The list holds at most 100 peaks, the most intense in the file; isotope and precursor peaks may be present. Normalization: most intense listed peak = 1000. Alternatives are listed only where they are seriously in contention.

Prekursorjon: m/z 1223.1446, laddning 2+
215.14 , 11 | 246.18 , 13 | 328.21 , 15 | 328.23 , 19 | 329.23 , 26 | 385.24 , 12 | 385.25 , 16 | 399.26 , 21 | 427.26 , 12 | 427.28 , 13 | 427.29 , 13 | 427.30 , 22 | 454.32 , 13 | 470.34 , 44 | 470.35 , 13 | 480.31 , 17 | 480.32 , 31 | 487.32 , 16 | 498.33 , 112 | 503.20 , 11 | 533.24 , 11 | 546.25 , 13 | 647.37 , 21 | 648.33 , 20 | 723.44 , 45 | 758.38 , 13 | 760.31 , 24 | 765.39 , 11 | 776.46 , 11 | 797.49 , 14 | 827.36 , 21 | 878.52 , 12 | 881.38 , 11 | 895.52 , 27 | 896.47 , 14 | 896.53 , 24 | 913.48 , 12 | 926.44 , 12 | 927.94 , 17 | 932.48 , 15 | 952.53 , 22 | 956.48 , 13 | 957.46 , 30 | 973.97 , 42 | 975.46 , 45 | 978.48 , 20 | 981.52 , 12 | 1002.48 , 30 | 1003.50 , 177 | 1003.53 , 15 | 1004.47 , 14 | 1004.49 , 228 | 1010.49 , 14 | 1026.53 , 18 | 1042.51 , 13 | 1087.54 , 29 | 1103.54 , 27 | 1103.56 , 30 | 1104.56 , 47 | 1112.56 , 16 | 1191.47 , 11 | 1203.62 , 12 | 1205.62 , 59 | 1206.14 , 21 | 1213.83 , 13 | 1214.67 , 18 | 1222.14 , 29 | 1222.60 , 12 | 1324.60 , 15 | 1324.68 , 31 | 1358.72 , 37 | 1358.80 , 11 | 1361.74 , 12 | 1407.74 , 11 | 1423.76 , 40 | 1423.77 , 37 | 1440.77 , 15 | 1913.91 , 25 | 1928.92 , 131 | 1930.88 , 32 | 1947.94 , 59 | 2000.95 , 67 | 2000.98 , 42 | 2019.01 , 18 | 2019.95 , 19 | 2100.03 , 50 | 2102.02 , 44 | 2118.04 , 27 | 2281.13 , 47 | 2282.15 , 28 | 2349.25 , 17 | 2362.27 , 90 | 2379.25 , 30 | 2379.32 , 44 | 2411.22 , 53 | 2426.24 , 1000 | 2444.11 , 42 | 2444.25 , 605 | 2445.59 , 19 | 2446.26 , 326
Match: TLIVAGQTAGC(cam)VGVVPM(ox)QC(cam)LQVK
Assignment confidence: 0.60
Other contenders: TLIVGAQTAGC(cam)VGVVPM(ox)QC(cam)LQVK, probability 0.15; anything else, probability 0.25
Two adjacent residues could be the other way round.
Neutral mass: 2444.275 Da
Fragment assignments (best match): 215.14 is b(2), 246.18 is y(2), 427.29 is b(4), 470.34 is a(5), 480.32 is b(5)-H2O, 487.32 is y(4), 498.33 is b(5), 758.38 is y(6)-NH3, 1002.48 is y(8)-NH3, 1930.88 is y(18)-NH3, 1947.94 is y(18), 2000.98 is y(19)-H2O, 2019.01 is y(19), 2100.03 is y(20)-H2O, 2118.04 is y(20), 2281.13 is b(22)-H2O, 2282.15 is b(22)-H2O 13C

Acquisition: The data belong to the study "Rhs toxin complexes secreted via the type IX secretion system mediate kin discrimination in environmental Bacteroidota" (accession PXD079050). The origin of the sample is Chryseobacterium nematophagum. Sample details: material: culture supernatant (secreted proteins); genotype: wild type; time: overnight culture; extract: TCA precipitation. Cleavage enzyme: trypsin. For these measurements the instrument was timsTOF HT.